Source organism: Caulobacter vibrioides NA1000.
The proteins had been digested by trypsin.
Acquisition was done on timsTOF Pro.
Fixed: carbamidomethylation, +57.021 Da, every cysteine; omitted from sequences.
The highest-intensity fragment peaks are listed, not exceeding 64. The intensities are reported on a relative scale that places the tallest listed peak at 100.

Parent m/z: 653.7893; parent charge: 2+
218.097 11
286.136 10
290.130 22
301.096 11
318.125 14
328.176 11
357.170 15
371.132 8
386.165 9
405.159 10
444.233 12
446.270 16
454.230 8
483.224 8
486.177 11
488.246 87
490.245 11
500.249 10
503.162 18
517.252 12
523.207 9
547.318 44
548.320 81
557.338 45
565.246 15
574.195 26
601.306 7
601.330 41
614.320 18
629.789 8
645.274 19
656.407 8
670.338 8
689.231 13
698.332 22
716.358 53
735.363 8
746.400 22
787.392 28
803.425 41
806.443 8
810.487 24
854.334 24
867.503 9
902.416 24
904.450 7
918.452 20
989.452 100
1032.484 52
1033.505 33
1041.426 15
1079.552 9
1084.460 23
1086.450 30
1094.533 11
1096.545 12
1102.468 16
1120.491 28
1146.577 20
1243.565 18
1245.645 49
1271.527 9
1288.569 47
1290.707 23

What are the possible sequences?
WMSDADLPSRE
P(correct): 99%

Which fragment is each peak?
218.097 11 ?
286.136 10 ?
290.130 22 a2
301.096 11 ?
318.125 14 b2
328.176 11 ?
357.170 15 ?
371.132 8 ?
386.165 9 ?
405.159 10 b3
444.233 12 ?
446.270 16 ?
454.230 8 ?
483.224 8 ?
486.177 11 ?
488.246 87 y4
490.245 11 ?
500.249 10 ?
503.162 18 ?
517.252 12 ?
523.207 9 ?
547.318 44 ?
548.320 81 ?
557.338 45 ?
565.246 15 ?
574.195 26 ?
601.306 7 ?
601.330 41 y5
614.320 18 ?
629.789 8 ?
645.274 19 parent-NH3++
656.407 8 ?
670.338 8 ?
689.231 13 ?
698.332 22 ?
716.358 53 y6
735.363 8 ?
746.400 22 ?
787.392 28 y7
803.425 41 ?
806.443 8 ?
810.487 24 ?
854.334 24 ?
867.503 9 ?
902.416 24 y8
904.450 7 ?
918.452 20 ?
989.452 100 y9
1032.484 52 ?
1033.505 33 ?
1041.426 15 ?
1079.552 9 ?
1084.460 23 ?
1086.450 30 ?
1094.533 11 ?
1096.545 12 ?
1102.468 16 ?
1120.491 28 y10
1146.577 20 ?
1243.565 18 ?
1245.645 49 ?
1271.527 9 ?
1288.569 47 ?
1290.707 23 ?

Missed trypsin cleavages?
Cleavage was missed after R10, for a total of 1.